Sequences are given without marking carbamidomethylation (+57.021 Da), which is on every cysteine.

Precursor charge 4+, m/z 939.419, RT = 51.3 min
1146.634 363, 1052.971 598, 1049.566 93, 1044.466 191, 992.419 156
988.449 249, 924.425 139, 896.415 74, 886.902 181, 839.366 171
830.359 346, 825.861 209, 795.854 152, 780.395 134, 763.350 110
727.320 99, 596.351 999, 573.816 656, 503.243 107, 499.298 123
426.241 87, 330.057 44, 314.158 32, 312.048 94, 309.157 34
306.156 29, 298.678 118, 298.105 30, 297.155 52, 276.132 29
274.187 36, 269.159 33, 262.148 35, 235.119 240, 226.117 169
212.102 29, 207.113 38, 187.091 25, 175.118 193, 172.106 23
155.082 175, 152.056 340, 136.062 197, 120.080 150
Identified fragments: 175.118 y1 +R, 274.187 y2 +V, 499.298 y4 +PQ, 596.351 y5 +P, 298.678 y5²⁺, 763.350 y6 +S[Phospho], 992.419 y8 +ND, 825.861 y15²⁺, 235.119 b2 +HP, 795.854 b14²⁺, 839.366 b15²⁺ +S, 924.425 b17²⁺ +LG, 988.449 b18²⁺ +Q, 1052.971 b19²⁺ +E, 780.395 y7-H3PO4, 314.158 b3-H2O, 830.359 b15-H2O²⁺, 886.902 b16-H2O²⁺, 1044.466 b19-NH3²⁺, 155.082 int. PG, 226.117 int. PQ, 276.132 int. FQ, 297.155 int. PGAA, 120.080 imm F
Proposed peptide: HPPLYSDHSPLCADSLGQEPGAASFQNDS[Phospho]PPQVR (confidence 0.90)
Modifications: phosphorylation on S29; Chemical formula: C158H237N46O57PS; Calculated monoisotopic mass: 3753.6519 Da; Bonds covered: 12 of 33; Organism: Homo sapiens; Measured neutral mass: 3753.647 Da; Stretches of unproven order: H1-P2, P3-D14, L16-G17, P20-Q26, N27-D28, P31-Q32

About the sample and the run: This one is from Homo sapiens. Sample conditions: material: cancer cell line. Proteins were digested with trypsin. For these measurements the instrument was Q Exactive Plus.